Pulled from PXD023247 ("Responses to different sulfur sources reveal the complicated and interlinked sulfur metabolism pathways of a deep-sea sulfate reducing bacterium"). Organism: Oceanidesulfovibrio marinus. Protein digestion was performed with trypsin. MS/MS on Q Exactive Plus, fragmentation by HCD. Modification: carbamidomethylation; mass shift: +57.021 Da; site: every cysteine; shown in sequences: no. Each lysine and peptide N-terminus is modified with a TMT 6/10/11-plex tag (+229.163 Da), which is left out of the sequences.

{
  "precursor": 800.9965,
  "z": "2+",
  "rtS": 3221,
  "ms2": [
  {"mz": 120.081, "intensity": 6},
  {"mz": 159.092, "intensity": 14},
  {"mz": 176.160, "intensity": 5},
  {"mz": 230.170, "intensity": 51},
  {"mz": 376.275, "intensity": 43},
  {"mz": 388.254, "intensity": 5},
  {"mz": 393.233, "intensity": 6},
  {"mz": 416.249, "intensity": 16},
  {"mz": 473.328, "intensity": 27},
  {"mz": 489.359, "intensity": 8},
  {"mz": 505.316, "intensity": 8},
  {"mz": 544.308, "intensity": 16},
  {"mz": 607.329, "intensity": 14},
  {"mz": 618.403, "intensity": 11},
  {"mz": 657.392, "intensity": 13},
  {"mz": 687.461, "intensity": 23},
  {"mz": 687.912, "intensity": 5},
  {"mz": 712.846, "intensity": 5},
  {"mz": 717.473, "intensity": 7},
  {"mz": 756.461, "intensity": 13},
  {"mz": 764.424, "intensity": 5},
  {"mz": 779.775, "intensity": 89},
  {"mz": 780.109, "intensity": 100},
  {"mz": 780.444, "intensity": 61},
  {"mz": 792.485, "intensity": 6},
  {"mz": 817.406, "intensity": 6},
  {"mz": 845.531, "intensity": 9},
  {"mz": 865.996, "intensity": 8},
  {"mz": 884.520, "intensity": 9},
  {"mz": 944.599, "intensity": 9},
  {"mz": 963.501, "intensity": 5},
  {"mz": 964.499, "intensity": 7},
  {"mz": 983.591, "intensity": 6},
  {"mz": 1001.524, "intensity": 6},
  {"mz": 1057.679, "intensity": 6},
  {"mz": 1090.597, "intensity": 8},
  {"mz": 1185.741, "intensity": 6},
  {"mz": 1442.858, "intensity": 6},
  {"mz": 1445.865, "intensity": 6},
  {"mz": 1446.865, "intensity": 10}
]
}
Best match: WQLVQVLEK
P(correct): 99%
Close rivals: n/a
Elemental formula: C70[13C]8H127N15[15N]2O18
Error: +1.9 ppm
Matched intensity: 37%
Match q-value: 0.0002
Source protein: Small ribosomal subunit protein uS17 (rpsQ, A0A6P1ZH15)
Location: 77-85
Taxon: Oceanidesulfovibrio marinus
Marked peaks: 230.17: tag ion, 376.28: y1, 544.31: b2, 416.25: b1, 159.09: Imm-W, 756.46: b4, 657.39: b3, 618.40: y3, 845.53: y5, 944.60: y6, 884.52: b5, 505.32: y2, 717.47: y4, 983.59: b6, 792.49: p-NH3++, 1185.74: y8, 1057.68: y7, 388.25: a1